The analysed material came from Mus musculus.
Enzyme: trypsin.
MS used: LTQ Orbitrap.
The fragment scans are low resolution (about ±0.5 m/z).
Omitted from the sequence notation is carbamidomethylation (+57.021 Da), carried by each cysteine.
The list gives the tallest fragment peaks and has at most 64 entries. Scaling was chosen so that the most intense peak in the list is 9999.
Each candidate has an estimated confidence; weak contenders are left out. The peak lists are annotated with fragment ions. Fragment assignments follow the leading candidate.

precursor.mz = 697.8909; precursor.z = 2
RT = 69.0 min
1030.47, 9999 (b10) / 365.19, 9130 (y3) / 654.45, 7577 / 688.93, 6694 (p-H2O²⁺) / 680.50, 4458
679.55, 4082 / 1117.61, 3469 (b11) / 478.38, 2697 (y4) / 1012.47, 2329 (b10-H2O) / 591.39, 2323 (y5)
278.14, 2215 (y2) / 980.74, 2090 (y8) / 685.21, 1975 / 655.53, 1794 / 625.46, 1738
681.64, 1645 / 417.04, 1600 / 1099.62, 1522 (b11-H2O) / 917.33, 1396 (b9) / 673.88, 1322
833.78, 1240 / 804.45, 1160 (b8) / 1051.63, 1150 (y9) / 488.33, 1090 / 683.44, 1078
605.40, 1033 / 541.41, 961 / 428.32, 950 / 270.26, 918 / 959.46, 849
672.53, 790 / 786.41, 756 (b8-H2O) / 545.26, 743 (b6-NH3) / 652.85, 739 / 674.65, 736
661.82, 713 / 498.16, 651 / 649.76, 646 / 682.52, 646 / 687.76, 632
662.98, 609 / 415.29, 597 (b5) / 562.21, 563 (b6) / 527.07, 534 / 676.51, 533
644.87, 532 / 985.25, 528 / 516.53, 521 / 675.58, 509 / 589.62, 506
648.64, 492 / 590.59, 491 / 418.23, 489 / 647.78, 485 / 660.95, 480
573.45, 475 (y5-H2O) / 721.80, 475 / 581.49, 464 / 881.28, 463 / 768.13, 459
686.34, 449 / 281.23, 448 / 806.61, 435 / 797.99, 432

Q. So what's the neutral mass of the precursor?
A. From (m/z − 1.00728) × 2 we get 1393.767 Da.

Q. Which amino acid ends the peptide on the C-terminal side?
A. R, arginine.

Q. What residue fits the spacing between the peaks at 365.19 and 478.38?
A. Observed difference: 113.19. Matching residue: leucine or isoleucine (L/I). Residue mass: 113.08.

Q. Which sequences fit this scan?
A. ASGQAFELILSPR[Label:13C(6)]
How sure: high, 99%

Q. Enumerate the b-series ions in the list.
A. b5, b6, b8, b9, b10 and b11.

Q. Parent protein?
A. Stathmin (Stmn1, P54227), residues 15 to 27.

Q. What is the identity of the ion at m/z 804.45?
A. mz=804.45; ion=b8; description=the first 8 residues (ASGQAFEL), charge 1+